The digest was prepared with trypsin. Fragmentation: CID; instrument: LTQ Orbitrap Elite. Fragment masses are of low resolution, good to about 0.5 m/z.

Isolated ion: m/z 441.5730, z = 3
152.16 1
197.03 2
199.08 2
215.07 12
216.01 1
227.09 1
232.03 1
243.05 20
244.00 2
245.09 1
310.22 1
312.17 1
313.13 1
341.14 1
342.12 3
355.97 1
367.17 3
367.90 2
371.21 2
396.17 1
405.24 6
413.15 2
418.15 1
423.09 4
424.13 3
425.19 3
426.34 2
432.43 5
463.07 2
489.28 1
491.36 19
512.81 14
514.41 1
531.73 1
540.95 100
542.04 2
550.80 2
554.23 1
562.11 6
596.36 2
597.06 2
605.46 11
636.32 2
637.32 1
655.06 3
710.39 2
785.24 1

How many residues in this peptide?
12 amino acid residues.

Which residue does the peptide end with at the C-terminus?
Arginine (R).

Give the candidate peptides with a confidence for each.
1. LEVGDVGDIIHR (99%)

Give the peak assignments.
y3 (425.19), y7++ (405.24), y9++ (491.36), y10++ (540.95), y11++ (605.46), b2 (243.05), b3 (342.12), y5-NH3 (636.32), y11-H2O++ (596.36), a2 (215.07)

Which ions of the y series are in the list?
y3, y7, y9, y10 and y11.

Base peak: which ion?
m/z 540.95 is labelled y10++, which refers to the last 10 residues (VGDVGDIIHR), charge 2+.